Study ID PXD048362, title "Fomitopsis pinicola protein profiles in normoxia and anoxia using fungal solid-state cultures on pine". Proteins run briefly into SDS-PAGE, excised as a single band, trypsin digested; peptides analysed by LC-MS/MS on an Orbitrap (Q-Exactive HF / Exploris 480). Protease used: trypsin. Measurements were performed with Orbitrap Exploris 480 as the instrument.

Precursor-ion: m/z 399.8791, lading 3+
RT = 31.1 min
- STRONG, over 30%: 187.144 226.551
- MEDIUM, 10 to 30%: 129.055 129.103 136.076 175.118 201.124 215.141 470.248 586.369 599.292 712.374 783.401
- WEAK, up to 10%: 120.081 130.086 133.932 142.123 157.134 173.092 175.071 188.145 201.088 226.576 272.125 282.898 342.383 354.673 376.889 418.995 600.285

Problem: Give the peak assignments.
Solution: y1 at 175.118, y4 at 470.248, y5 at 599.292, y6 at 712.374, y7 at 783.401, b2 at 215.141, a2 at 187.144, int EAA at 272.125, a2 isotope at 188.145

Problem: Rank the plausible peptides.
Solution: TLEAALESAHR (0.99)

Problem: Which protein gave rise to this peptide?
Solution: Enoyl reductase (ER) domain-containing protein (FOMPIDRAFT_1134389, S8DLP2, Fomitopsis schrenkii), residues 241 to 251.

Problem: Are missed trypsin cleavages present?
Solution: Missed cleavages: none.

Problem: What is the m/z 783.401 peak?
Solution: The peak at m/z 783.401 is y7: the last 7 residues (ALESAHR), charge 1+.